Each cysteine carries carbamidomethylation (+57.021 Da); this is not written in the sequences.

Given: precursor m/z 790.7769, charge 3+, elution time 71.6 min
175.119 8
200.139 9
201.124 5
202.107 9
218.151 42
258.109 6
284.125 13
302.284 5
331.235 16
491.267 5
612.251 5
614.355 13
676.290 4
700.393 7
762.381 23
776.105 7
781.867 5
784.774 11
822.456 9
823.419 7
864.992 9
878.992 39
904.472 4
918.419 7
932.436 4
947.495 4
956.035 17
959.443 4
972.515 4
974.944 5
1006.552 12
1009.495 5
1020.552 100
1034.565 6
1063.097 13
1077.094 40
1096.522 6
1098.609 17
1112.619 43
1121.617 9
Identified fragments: 200.139 y2-H2O, 201.124 y2-NH3, 218.151 y2, 284.125 int. PGE, 331.235 y3, 614.355 y6, 700.393 b13^2+, 784.774 parent-H2O^3+, 822.456 b15^2+, 878.992 b16^2+, 956.035 b18^2+, 972.515 b9, 1020.552 b19^2+, 1034.565 y19-NH3^2+, 1077.094 b20^2+, 1112.619 b21^2+
Proposed peptide: ATLSSREVQTAVRLMLPGELAK
Match confidence: 0.90
Mods: none | Formula: C102H180N30O32S | Share of listed intensity explained: 67% | Protein: Histone H2B (Esi_0037_0094, D7FWI8) | Protein's organism: Ectocarpus siliculosus | Precursor neutral mass: 2369.309 Da

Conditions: The sample analysed here came from Ectocarpus siliculosus. Conditions of this sample: strain: Ec32; material: histones from isolated nuclei; extract: acid-extracted histones, SDS-PAGE gel band, protease digest. Digestion was done with trypsin. The fragmentation method was HCD, and the measurements were made on Q Exactive HF-X.